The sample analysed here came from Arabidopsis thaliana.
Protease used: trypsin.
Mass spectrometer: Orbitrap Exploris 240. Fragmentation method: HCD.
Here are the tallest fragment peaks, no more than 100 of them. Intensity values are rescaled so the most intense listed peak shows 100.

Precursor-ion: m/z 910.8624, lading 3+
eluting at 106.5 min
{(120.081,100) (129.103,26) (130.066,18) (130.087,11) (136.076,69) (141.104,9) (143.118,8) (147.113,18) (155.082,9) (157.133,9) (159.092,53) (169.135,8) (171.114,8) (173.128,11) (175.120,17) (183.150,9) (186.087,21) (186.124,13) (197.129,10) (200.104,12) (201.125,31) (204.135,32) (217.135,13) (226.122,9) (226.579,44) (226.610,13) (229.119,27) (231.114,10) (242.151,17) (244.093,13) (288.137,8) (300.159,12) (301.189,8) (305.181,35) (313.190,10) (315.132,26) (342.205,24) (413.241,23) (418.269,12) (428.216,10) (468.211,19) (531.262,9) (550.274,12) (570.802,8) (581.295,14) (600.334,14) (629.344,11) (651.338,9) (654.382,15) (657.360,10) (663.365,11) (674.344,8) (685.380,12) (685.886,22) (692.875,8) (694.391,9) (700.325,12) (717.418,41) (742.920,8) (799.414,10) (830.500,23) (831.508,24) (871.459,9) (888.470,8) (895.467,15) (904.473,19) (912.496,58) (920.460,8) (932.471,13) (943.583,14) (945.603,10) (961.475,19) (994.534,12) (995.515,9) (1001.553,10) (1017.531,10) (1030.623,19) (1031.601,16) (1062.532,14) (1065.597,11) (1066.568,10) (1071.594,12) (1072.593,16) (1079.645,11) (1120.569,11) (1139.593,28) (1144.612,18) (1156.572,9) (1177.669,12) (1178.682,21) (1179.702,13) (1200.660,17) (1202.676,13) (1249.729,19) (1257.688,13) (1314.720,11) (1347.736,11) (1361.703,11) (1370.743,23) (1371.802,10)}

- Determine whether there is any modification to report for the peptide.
  No, there is none to report.

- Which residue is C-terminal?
  Lysine, i.e. K.

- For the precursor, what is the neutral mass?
  2729.565 Da; that is (m/z − 1.00728) times 3.

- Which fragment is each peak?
  120.081 (imm F), 129.103 (y1-H2O), 130.087 (y1-NH3), 147.113 (y1), 186.087 (b2), 186.124 (y2-H2O), 201.125 (y4-NH3++), 204.135 (y2), 242.151 (internal GIA), 305.181 (y3), 313.190 (internal LAQ), 315.132 (b3), 413.241 (internal LIGE), 418.269 (y4), 428.216 (b4), 600.334 (b11++), 674.344 (b6), 685.380 (b13++), 717.418 (y7), 830.500 (y8), 943.583 (y9), 1030.623 (y10), 1071.594 (b10), 1177.669 (y11)

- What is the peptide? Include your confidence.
  ANELFVGRLAQLGIAFSLIGEIITGK
Chance of being right: 0.99

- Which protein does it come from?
  Photosystem II 22 kDa protein, chloroplastic (PSBS, Q9XF91), residues 192 to 217; it is shared, with other genes numbering 1.